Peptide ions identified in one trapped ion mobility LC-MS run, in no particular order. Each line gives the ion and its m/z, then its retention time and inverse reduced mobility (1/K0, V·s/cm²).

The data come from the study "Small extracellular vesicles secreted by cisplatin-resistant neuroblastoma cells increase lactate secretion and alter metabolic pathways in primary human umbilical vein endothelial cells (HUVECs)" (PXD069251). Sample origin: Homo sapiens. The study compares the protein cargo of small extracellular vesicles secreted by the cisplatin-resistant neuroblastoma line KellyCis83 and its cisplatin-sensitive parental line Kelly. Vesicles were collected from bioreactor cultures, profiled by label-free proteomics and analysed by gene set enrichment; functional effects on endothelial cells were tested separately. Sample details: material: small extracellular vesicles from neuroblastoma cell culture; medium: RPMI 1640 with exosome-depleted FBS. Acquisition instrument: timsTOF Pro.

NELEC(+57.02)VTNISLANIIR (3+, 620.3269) RT 50.1 min; 1/K0 = 0.894
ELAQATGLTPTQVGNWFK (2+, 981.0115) RT 45.6 min; 1/K0 = 1.138
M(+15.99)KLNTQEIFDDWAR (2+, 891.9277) RT 36.7 min; 1/K0 = 1.086
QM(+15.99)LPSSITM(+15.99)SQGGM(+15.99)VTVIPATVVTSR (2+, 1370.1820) RT 39.8 min; 1/K0 = 1.348
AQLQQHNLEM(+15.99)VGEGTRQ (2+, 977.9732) RT 16.0 min; 1/K0 = 1.124
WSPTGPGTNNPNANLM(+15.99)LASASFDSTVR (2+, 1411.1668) RT 40.4 min; 1/K0 = 1.341
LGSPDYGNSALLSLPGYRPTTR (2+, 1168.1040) RT 37.9 min; 1/K0 = 1.251
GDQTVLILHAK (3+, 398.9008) RT 21.7 min; 1/K0 = 0.740
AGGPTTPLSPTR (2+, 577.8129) RT 17.0 min; 1/K0 = 0.863
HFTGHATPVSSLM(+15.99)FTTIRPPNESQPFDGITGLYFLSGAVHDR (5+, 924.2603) RT 49.1 min; 1/K0 = 1.124
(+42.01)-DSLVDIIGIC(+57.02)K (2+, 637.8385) RT 48.7 min; 1/K0 = 0.941
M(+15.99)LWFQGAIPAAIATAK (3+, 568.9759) RT 48.9 min; 1/K0 = 0.869
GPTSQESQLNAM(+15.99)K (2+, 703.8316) RT 11.0 min; 1/K0 = 0.965
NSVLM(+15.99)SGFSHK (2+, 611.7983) RT 15.2 min; 1/K0 = 0.918
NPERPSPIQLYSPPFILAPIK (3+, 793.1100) RT 50.3 min; 1/K0 = 0.910
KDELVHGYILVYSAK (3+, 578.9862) RT 29.6 min; 1/K0 = 0.926
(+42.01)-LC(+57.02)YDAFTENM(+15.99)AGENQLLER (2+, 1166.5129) RT 43.6 min; 1/K0 = 1.220
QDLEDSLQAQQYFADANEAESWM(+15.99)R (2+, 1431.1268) RT 44.3 min; 1/K0 = 1.337
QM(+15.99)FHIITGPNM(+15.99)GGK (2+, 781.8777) RT 20.6 min; 1/K0 = 1.025
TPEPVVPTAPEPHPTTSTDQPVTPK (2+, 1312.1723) RT 25.7 min; 1/K0 = 1.287
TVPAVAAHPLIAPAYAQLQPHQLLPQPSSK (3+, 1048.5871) RT 40.3 min; 1/K0 = 1.247
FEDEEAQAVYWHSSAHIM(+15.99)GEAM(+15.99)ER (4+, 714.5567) RT 27.2 min; 1/K0 = 0.932
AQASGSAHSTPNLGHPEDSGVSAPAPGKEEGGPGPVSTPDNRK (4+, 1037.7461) RT 18.2 min; 1/K0 = 1.106
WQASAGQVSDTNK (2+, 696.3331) RT 14.6 min; 1/K0 = 0.962
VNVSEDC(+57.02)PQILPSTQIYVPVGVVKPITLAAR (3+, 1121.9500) RT 50.3 min; 1/K0 = 1.119
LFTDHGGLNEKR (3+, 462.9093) RT 12.9 min; 1/K0 = 0.781
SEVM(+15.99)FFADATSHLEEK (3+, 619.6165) RT 35.8 min; 1/K0 = 0.903
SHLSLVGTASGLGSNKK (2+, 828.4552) RT 18.2 min; 1/K0 = 1.162
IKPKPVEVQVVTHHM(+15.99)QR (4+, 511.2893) RT 10.8 min; 1/K0 = 0.809
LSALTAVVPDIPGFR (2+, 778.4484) RT 50.5 min; 1/K0 = 1.029
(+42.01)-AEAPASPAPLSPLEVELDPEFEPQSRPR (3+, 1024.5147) RT 51.8 min; 1/K0 = 1.130
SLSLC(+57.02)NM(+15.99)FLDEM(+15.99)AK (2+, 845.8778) RT 36.2 min; 1/K0 = 1.064
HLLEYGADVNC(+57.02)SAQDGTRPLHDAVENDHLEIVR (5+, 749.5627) RT 32.5 min; 1/K0 = 0.983
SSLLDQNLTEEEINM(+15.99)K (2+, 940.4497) RT 33.1 min; 1/K0 = 1.122
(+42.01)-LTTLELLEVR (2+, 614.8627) RT 50.1 min; 1/K0 = 0.942
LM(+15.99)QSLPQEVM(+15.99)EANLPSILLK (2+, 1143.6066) RT 49.4 min; 1/K0 = 1.260
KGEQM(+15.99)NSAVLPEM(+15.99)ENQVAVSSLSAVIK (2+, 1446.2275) RT 39.9 min; 1/K0 = 1.384
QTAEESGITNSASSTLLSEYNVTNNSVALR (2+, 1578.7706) RT 43.0 min; 1/K0 = 1.397
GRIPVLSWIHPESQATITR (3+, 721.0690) RT 37.8 min; 1/K0 = 0.919
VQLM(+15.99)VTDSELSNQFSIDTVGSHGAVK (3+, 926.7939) RT 38.8 min; 1/K0 = 1.128
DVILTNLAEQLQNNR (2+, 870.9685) RT 45.4 min; 1/K0 = 1.096